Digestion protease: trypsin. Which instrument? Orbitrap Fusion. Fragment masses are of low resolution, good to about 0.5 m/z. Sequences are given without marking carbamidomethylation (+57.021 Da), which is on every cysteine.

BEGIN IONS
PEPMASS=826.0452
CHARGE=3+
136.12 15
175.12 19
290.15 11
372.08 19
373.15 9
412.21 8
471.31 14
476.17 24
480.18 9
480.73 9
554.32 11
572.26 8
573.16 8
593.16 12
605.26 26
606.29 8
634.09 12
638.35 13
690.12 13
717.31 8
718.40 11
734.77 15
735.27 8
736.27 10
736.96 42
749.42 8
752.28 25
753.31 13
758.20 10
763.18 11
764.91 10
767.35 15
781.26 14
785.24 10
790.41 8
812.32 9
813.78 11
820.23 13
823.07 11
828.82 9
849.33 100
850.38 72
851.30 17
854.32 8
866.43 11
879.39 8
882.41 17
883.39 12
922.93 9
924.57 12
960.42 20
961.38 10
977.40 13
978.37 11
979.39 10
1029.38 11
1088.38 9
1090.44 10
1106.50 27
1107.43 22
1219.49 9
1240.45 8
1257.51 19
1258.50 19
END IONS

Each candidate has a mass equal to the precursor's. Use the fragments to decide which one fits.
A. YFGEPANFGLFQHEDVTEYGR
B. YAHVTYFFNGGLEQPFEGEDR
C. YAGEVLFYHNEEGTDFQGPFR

B, which is YAHVTYFFNGGLEQPFEGEDR. Matches (b and y ions) = 3 for A, 17 for B and 7 for C.

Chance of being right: 99%
Assignments:
mz,ion
136.12,imm Y
175.12,y_1
290.15,y_2
372.08,b_3
471.31,b_4
476.17,y_4
572.26,b_5
605.26,y_5
606.29,y_5 13C
717.31,b_6-H2O
752.28,y_6
753.31,y_6 13C
820.23,parent-H2O+++
849.33,y_7
882.41,b_7
960.42,y_8-NH3
961.38,y_8-NH3 13C
977.40,y_8
1029.38,b_8 or b_18++
1106.50,y_9
1107.43,y_9 13C
1219.49,y_10
1240.45,b_11-NH3
1257.51,b_11
1258.50,b_11 13C